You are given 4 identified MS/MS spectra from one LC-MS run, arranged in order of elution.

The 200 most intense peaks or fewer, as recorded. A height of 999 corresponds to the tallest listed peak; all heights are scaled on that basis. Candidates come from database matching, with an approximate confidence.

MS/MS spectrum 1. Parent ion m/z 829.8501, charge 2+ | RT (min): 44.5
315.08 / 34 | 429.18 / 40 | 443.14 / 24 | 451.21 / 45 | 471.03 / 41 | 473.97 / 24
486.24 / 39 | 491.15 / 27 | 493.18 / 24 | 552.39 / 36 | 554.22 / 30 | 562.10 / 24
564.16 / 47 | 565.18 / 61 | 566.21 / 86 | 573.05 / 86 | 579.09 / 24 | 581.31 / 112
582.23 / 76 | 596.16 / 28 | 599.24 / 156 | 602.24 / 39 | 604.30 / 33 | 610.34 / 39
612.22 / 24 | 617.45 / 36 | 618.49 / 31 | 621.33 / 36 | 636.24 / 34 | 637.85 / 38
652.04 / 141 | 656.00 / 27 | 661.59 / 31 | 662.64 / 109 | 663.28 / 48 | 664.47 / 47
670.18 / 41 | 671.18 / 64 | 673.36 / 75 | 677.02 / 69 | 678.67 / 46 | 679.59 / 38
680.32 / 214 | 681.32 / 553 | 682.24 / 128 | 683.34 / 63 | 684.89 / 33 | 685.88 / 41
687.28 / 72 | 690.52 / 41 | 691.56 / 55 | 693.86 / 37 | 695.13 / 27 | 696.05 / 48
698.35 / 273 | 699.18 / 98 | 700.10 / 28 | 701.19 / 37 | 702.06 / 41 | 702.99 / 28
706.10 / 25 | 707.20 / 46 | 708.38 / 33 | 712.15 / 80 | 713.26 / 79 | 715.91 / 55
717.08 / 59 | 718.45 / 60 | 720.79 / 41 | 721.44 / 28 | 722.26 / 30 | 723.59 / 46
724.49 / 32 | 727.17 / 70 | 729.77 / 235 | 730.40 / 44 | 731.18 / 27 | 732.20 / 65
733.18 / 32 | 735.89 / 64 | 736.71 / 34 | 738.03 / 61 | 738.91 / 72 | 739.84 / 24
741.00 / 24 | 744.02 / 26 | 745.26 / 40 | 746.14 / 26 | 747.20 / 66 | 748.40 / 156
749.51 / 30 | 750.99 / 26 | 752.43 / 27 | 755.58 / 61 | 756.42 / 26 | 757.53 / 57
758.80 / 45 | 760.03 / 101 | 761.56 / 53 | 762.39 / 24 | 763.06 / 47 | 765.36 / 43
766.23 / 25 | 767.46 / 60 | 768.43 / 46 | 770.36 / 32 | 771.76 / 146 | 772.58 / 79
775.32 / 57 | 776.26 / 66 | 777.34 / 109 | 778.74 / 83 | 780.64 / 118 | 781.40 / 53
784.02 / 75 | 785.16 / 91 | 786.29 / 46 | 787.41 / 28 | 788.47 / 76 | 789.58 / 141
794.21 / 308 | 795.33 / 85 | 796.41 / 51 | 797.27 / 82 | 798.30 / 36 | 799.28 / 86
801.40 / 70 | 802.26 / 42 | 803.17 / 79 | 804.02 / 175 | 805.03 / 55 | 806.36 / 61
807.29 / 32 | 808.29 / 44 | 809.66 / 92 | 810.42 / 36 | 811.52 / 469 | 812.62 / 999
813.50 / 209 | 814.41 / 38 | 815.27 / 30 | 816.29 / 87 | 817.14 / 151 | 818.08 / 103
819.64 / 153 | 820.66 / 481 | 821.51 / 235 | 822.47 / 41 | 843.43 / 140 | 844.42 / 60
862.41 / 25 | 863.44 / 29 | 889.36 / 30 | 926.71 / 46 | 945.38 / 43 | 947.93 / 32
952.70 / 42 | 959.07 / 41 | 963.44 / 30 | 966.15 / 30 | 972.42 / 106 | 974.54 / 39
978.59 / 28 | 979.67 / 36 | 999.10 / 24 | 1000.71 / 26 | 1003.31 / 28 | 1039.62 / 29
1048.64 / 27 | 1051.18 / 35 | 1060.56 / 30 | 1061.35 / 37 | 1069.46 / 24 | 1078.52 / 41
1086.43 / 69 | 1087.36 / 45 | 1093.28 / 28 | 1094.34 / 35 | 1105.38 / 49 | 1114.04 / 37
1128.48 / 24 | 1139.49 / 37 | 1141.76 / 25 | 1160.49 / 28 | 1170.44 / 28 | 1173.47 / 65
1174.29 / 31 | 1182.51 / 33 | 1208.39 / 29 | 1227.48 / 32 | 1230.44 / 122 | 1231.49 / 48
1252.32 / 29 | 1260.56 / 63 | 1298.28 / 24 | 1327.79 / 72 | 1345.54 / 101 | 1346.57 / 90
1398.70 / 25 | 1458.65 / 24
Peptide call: AEIDGSNEYNDFER
Est. probability: 99%
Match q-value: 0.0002 | Residues the ladder does not order: F12-R14
Interpreted peaks: 451.21 y3, 566.21 y4, 680.32 y5, 843.43 y6, 972.42 y7, 1086.43 y8, 1173.47 y9, 1230.44 y10, 1345.54 y11, 1458.65 y12, 729.77 y12^2, 794.21 y13^2, 429.18 b4, 486.24 b5, 573.05 b6, 687.28 b7, 816.29 b8, 1208.39 b11, 799.28 b8-NH3, 820.66 precursor-H2O^2, 844.42 y6 M+1, 1087.36 y8 M+1, 1174.29 y9 M+1, 1231.49 y10 M+1, 1346.57 y11 M+1

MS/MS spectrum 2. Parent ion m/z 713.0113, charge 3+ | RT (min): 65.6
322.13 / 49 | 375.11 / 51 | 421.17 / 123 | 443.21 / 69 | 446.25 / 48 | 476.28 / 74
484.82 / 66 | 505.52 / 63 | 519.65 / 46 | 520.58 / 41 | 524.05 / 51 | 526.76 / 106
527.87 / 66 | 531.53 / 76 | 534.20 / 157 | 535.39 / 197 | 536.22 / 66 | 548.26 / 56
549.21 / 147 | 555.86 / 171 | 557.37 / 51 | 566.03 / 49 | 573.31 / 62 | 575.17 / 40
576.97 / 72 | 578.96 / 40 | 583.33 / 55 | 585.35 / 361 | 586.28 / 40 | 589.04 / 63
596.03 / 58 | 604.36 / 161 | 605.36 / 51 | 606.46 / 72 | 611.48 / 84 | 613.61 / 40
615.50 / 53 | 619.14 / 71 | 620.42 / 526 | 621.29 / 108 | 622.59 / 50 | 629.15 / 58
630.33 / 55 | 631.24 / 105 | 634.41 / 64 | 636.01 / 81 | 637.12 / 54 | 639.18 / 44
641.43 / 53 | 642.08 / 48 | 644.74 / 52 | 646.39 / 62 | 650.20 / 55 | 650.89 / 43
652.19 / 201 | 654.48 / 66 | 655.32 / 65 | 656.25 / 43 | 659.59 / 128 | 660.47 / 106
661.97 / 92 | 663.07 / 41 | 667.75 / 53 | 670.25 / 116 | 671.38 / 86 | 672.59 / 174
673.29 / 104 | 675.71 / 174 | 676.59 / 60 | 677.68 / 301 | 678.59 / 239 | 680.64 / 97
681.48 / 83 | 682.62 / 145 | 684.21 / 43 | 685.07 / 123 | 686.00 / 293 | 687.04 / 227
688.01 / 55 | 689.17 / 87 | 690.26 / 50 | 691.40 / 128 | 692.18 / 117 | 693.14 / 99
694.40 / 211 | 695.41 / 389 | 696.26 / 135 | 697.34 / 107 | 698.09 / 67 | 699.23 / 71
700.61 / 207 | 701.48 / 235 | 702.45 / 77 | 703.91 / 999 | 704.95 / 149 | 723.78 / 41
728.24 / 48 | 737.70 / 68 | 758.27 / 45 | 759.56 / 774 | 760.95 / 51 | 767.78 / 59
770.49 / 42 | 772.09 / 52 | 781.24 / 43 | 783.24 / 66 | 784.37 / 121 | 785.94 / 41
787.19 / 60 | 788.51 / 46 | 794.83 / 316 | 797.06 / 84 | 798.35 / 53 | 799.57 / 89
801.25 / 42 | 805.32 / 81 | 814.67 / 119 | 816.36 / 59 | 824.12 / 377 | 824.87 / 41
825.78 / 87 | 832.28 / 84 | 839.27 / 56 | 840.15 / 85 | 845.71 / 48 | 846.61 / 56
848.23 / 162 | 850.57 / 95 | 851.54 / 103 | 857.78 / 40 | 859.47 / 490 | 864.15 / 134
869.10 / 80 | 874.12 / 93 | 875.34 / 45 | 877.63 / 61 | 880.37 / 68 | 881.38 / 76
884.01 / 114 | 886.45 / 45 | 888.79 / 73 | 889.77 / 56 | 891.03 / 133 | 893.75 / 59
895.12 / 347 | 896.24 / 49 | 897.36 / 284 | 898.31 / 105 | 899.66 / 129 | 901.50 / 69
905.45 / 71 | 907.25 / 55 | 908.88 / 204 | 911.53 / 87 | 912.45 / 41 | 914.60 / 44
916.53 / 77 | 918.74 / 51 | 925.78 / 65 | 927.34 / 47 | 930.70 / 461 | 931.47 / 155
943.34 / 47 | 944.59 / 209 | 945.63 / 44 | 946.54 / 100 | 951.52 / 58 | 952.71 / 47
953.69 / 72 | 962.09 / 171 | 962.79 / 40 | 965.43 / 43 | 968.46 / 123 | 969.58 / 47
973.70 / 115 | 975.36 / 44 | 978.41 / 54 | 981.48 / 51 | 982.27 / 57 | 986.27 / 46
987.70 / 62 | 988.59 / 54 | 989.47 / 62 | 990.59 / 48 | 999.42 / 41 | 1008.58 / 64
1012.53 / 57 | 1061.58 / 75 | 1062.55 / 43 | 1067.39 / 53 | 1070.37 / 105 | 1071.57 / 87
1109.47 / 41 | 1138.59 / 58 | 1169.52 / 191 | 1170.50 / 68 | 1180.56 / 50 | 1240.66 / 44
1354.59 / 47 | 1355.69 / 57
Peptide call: ITIDPDDQTAVANYAQVM(ox)R
Est. probability: 90%
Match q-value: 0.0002 | Residues the ladder does not order: I1-T2, I3-D4, D6-T9, M18-R19
Interpreted peaks: 322.13 y2, 421.17 y3, 549.21 y4, 897.36 y7, 968.46 y8, 534.20 y9^2, 1138.59 y10, 799.57 y14^2, 848.23 y15^2, 962.09 y17^2, 443.21 b4, 999.42 b9, 1070.37 b10, 1169.52 b11, 585.35 b11^2, 1240.66 b12, 1354.59 b13, 677.68 b13^2, 759.56 b14^2, 794.83 b15^2, 620.42 y5 or y11^2, 969.58 y8 M+1, 1071.57 b10 M+1, 1170.50 b11 M+1

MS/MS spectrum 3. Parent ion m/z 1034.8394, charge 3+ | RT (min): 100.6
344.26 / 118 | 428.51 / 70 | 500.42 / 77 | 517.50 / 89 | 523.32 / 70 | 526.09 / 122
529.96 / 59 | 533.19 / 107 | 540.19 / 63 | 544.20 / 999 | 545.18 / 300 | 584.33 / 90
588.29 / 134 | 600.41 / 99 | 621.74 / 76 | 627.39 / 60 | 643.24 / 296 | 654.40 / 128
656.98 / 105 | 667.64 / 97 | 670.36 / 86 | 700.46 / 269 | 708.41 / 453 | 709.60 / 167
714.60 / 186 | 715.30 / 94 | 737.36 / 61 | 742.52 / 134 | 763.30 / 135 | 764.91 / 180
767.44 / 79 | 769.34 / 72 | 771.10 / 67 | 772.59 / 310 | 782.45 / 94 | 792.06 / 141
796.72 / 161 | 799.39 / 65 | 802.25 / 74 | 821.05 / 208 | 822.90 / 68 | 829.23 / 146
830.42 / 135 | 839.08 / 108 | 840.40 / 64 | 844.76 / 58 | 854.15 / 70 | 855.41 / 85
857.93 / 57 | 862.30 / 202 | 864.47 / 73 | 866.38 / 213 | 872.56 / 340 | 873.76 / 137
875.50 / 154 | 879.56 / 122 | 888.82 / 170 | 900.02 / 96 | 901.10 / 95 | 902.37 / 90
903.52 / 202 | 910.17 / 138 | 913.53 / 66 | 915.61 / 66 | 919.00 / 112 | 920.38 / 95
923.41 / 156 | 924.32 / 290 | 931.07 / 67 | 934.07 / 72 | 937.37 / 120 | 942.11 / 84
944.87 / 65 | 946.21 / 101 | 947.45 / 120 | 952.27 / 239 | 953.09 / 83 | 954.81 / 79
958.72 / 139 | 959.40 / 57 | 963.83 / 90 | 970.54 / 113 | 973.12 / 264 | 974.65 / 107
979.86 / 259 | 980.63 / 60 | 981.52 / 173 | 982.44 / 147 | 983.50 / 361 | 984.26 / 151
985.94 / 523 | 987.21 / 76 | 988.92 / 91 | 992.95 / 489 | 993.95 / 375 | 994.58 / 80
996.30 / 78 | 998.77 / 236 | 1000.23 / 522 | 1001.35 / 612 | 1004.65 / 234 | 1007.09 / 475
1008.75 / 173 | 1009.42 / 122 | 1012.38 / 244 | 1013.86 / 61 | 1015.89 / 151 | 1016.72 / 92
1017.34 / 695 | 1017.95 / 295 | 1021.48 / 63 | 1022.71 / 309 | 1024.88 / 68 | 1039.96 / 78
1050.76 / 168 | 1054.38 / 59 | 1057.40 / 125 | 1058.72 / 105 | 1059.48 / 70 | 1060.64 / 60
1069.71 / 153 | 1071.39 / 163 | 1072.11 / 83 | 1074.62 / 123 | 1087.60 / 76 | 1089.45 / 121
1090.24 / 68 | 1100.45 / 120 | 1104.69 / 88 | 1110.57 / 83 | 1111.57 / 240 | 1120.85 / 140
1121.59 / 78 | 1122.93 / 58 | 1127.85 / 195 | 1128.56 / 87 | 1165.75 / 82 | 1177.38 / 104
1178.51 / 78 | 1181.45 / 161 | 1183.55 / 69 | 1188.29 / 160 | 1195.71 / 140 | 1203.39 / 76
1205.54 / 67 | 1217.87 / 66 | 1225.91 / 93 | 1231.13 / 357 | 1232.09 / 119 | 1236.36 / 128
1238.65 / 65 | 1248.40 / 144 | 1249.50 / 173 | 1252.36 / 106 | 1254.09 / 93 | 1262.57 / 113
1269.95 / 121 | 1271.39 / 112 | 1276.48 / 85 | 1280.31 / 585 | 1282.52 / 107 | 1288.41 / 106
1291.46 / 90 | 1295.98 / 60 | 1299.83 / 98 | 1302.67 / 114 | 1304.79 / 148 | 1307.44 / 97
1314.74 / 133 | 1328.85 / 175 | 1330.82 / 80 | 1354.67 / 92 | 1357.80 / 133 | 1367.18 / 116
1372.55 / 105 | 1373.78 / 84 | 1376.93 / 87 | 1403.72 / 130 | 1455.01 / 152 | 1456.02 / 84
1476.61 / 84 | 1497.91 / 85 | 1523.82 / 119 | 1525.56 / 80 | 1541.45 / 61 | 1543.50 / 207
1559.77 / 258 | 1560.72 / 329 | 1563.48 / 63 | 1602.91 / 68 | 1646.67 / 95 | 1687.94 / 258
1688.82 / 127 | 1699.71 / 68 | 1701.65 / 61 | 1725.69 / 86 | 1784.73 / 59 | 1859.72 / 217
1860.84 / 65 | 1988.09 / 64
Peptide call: ESLAEAVSAVTSILGMQPC(cam)EGTEVVPSNAR
Est. probability: 90%
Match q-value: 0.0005 | Residues the ladder does not order: E1-V7, S8-A9, V10-T11, S12-L14, G15-M16, E20-E23, S27-R30
Interpreted peaks: 544.20 y5, 643.24 y6, 742.52 y7, 708.41 y13^2, 1543.50 y14, 772.59 y14^2, 866.38 y16^2, 1022.71 y19^2, 1122.93 y21^2, 700.46 b7, 1559.77 b16, 1687.94 b17, 1784.73 b18, 973.12 b19^2, 1280.31 b25^2, 1328.85 b26^2, 769.34 b8-H2O, 840.40 b9-H2O, 545.18 y5 M+1, 1688.82 b17 M+1

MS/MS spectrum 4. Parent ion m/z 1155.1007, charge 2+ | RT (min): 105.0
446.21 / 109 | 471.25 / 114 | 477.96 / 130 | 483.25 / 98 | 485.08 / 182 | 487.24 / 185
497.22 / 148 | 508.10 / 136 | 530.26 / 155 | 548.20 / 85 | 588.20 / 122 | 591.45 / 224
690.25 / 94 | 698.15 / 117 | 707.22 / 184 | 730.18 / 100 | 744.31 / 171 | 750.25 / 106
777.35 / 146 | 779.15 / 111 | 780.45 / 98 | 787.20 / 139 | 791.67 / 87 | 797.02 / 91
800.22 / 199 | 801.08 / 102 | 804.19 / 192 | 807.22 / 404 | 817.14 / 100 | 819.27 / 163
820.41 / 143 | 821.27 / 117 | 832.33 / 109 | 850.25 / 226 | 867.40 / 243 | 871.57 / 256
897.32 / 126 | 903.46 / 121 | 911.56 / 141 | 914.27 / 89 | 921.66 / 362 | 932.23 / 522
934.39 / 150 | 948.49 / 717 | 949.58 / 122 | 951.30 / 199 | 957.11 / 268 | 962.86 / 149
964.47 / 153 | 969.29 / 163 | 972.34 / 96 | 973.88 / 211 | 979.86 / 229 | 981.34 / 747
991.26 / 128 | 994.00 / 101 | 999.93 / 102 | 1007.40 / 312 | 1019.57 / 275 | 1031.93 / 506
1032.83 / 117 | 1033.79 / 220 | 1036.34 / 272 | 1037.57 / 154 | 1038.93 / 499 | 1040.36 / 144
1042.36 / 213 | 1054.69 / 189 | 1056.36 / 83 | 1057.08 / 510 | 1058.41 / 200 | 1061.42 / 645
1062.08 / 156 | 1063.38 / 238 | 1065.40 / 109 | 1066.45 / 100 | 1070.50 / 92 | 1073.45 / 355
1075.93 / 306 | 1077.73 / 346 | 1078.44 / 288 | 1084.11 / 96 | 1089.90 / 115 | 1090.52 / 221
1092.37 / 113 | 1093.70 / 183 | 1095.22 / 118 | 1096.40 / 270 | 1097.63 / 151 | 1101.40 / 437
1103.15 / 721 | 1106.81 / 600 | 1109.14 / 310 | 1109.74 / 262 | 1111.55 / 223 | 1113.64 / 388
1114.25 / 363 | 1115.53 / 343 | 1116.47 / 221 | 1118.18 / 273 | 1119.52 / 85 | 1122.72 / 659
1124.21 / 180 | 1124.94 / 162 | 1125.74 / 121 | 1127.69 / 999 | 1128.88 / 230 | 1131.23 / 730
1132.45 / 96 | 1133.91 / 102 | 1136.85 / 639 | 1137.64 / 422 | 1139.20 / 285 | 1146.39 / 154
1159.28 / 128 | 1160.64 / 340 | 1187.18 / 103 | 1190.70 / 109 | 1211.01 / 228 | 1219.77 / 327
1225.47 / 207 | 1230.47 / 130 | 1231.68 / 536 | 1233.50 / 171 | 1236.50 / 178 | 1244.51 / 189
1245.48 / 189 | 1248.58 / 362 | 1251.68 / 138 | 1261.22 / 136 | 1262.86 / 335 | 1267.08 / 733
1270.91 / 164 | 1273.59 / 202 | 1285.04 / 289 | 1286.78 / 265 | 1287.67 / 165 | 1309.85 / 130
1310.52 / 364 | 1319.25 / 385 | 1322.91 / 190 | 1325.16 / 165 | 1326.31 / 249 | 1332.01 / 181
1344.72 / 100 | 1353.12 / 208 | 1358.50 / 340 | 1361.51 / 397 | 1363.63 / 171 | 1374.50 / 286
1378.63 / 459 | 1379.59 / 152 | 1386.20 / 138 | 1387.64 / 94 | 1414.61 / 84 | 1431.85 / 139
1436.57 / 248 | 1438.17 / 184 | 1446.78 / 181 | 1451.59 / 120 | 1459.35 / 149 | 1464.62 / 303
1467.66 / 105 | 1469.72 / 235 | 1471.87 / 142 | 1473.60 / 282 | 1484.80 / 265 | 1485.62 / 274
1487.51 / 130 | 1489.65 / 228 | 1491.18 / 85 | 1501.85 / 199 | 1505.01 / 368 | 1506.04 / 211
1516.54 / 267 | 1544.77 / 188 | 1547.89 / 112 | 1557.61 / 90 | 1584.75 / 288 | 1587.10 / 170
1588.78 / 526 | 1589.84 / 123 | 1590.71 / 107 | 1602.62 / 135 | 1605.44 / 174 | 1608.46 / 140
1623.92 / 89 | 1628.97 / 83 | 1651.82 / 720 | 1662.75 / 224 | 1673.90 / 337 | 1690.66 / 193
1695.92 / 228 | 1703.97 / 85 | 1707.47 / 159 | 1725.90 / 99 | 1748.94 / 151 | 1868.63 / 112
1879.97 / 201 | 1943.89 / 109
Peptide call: ASYGVENPIFAVIQLAQTTMR
Est. probability: 99%
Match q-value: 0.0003 | Residues the ladder does not order: A1-S2, Y3-V5, E6-N7, P8-I9, T18-R21
Interpreted peaks: 508.10 y4, 707.22 y6, 948.49 y8, 1061.42 y9, 1160.64 y10, 1231.68 y11, 1378.63 y12, 1588.78 y14, 1075.93 y19^2, 477.96 b5, 1078.44 b10, 1248.58 b12, 1361.51 b13, 1489.65 b14, 1602.62 b15, 1673.90 b16, 800.22 b8-H2O, 914.27 b9-NH3, 1230.47 b12-H2O, 1584.75 b15-H2O, 801.08 b8-H2O M+1, 949.58 y8 M+1, 1379.59 y12 M+1, 1589.84 y14 M+1

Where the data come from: The digestion used trypsin. MS2 fragmentation method: CID. Fragment tolerance: 0.5 m/z.